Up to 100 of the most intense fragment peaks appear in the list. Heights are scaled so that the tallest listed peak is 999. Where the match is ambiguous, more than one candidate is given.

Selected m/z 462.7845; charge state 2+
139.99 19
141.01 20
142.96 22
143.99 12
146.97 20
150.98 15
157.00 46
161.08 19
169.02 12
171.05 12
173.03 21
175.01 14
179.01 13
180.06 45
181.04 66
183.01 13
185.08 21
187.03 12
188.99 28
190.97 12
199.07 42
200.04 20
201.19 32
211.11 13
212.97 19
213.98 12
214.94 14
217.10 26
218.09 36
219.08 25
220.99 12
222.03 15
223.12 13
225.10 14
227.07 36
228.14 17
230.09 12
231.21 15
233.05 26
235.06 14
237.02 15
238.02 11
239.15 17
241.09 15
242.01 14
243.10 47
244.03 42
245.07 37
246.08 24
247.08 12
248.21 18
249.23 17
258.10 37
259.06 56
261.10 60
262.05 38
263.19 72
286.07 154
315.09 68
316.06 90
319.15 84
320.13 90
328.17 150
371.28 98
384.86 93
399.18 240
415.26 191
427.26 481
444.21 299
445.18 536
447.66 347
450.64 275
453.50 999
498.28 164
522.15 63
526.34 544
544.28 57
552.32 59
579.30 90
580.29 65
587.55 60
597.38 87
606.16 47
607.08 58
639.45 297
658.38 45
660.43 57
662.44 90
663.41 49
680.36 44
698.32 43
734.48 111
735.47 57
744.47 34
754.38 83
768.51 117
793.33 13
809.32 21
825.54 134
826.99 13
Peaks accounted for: y1 +R[Label:13C(6)] at 181.04, y2 +F at 328.17, y3 +V at 427.26, y4 +V at 526.34, y5 +I at 639.45, y5^2+ at 320.13, y6 +E at 768.51, y6^2+ at 384.86, y7 +G at 825.54, b2 +VG at 157.00, b3 +E at 286.07, b4 +I at 399.18, b5 +V at 498.28, b6 +V at 597.38, b7 +F at 744.47, b6-18 at 579.30, a3 at 258.10, prec-18^2+ at 453.50
Proposed sequence: VGEIVVFR[Label:13C(6)]
Assignment confidence: very strong
Molecular formula: C37[13C]6H71N11O11
Precursor error: +0.9 ppm
Intensity explained: 47%

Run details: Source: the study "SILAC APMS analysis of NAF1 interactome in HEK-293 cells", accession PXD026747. The sample was sourced from Homo sapiens. Sample conditions: strain: Flp-In T-REx 293; material: cells; time: 3 h induction. The sample was digested using trypsin. MS/MS acquired on LTQ Orbitrap Elite. Fragment masses are of low resolution, good to about 0.5 m/z.